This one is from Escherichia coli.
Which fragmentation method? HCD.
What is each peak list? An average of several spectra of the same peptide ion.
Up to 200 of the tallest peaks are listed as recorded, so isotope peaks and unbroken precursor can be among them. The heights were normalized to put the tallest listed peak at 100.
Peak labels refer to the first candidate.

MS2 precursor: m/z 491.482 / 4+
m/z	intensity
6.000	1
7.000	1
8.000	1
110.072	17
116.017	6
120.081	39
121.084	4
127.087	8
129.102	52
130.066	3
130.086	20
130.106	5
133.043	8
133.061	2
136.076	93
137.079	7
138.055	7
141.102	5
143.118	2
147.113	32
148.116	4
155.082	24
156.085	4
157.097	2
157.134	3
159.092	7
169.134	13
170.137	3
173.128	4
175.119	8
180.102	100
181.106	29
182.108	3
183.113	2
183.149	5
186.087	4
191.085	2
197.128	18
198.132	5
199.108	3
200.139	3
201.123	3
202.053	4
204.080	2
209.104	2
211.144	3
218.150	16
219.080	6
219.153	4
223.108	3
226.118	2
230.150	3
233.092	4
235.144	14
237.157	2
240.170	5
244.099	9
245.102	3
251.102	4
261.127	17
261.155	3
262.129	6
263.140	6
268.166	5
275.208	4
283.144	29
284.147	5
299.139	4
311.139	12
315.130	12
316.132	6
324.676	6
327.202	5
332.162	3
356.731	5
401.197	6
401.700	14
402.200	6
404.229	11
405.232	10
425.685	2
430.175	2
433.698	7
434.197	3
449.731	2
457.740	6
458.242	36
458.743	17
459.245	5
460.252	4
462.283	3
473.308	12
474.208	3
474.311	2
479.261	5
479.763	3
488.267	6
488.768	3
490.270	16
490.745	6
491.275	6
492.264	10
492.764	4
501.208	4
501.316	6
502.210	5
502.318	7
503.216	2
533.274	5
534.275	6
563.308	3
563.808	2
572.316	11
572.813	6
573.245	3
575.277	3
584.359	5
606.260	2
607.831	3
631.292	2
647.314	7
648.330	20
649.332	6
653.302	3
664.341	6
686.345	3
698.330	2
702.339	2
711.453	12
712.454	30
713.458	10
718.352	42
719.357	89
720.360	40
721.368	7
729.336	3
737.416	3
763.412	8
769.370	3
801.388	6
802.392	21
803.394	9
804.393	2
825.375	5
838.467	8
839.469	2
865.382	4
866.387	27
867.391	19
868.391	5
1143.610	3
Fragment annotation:
| m/z | ion |
|---|---|
| 110.07 | imm H |
| 120.08 | imm F |
| 121.08 | imm F isotope |
| 129.10 | y1-H2O+ |
| 130.09 | y1-NH3+ |
| 130.11 | y1-H2O+ isotope |
| 133.04 | imm C(cam) |
| 136.08 | imm Y |
| 137.08 | imm Y isotope |
| 147.11 | y1+ |
| 148.12 | y1+ isotope |
| 237.16 | y4++ |
| 275.21 | y2+ |
| 283.14 | a2+ |
| 284.15 | a2+ isotope |
| 311.14 | b2+ |
| 327.20 | int(PTK) |
| 473.31 | y4+ |
| 474.31 | y4+ isotope |
| 479.26 | y8-H2O++ |
| 479.76 | y8-H2O++ isotope |
| 488.27 | y8++ |
| 488.77 | y8++ isotope |
| 490.27 | int(YPTK) |
| 491.28 | int(YPTK) isotope |
| 563.31 | y10-H2O++ |
| 563.81 | y10-H2O++ isotope |
| 572.32 | y10++ |
| 572.81 | y10++ isotope |
| 607.83 | y11++ |
| 737.42 | y6+ |
| 838.47 | y7+ |
| 839.47 | y7+ isotope |
| 1143.61 | y10+ |
Peptide: FYYN(+0.98)C(+57.02)APAHTTYPTKK (99%)
Formula: C91H127N21O26S; Calculated mass: 1961.8982 Da; Share of listed intensity explained: 29%; Backbone bonds with an ion: 9 of 15; Protein match: 4-deoxy-L-threo-5-hexosulose-uronate ketol-isomerase (kduI, Q46938); Species: Escherichia coli